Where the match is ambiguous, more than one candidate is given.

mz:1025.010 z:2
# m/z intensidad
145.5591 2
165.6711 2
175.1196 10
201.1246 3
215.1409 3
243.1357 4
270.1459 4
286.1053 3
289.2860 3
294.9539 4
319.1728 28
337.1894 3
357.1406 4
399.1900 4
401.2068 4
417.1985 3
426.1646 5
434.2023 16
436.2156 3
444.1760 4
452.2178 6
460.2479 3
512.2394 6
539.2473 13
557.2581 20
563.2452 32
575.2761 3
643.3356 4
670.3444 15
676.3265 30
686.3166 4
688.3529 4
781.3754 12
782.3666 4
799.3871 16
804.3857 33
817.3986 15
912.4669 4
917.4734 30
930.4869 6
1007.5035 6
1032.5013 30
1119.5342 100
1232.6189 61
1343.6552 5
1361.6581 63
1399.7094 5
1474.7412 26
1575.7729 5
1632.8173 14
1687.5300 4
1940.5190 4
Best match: LSSEGTLEISN[Deamidated]IQIEDSGR, very high
Mods: deamidation on N11 | Calculated mass: 2047.9910 Da | Cleavages seen: 15 of 18 | Source protein: Leucine-rich repeat neuronal protein 1 (LRRN1, Q6UXK5) | Position in protein: 478-496 | Organism: Homo sapiens | Observed mass: 2048.005 Da | Residues the ladder does not order: L1-S2, S3-E4, S17-G18
What each peak is: 175.1196: y1, 319.1728: y3, 434.2023: y4, 563.2452: y5, 676.3265: y6, 804.3857: y7, 917.4734: y8, 1032.5013: y9, 1119.5342: y10, 1232.6189: y11, 1361.6581: y12, 1474.7412: y13, 1575.7729: y14, 1632.8173: y15, 201.1246: b2, 417.1985: b4, 575.2761: b6, 688.3529: b7, 817.3986: b8, 930.4869: b9, 1343.6552: y12-H2O, 270.1459: b3-H2O, 399.1900: b4-H2O, 557.2581: b6-H2O, 670.3444: b7-H2O, 799.3871: b8-H2O, 912.4669: b9-H2O, 215.1409: internal-TL, 243.1357: internal-LE, 401.2068: internal-EGTL

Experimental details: Sample: Homo sapiens. Digestion: trypsin. The data were collected using HCD fragmentation.